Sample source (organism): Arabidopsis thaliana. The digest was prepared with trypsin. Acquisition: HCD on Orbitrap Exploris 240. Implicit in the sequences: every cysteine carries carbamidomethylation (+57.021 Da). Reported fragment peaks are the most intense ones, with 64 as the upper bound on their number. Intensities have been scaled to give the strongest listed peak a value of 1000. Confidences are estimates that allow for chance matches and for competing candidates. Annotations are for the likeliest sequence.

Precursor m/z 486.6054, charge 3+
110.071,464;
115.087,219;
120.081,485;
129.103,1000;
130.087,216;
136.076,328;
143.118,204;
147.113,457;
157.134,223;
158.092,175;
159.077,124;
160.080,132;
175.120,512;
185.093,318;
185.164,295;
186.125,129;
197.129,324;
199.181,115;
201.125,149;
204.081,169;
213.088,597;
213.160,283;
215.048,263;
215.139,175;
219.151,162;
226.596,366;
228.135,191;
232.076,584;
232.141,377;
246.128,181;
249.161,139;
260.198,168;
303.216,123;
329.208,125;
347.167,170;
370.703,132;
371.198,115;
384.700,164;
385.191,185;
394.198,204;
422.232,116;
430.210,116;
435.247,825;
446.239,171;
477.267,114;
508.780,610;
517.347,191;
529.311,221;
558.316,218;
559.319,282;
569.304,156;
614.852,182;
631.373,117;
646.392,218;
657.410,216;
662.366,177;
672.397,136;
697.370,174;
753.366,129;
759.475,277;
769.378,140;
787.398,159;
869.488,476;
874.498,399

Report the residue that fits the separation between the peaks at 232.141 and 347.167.
Peak-to-peak difference 115.026; matches asparagine (N) with deamidation, residue mass 115.027.

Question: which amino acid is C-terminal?
R (arginine).

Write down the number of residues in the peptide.
The peptide has 13 residues.

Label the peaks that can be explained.
y1 +R 175.120, y2 +G 232.141, y3 +N[Deamidated] 347.167, y4 +V 446.239, y5 +L 559.319, y6 +I 672.397, y1-NH3 158.092, b7-NH3 769.378, b7-H2O++ 384.700, b7-NH3++ 385.191, imm. H 110.071

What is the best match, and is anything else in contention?
1. QLVNHGHILVN[Deamidated]GR | 0.90
2. VNELQDELTRIK | 0.10

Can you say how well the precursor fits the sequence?
Since the calculated m/z is 486.6039, the error works out to +3.1 ppm.

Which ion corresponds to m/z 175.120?
Assignment for m/z 175.120: y1, i.e. the last residue (R), charge 1+.

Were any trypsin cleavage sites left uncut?
The peptide contains none.

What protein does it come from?
Small ribosomal subunit protein uS4c (rps4, P56799), residues 109 to 121.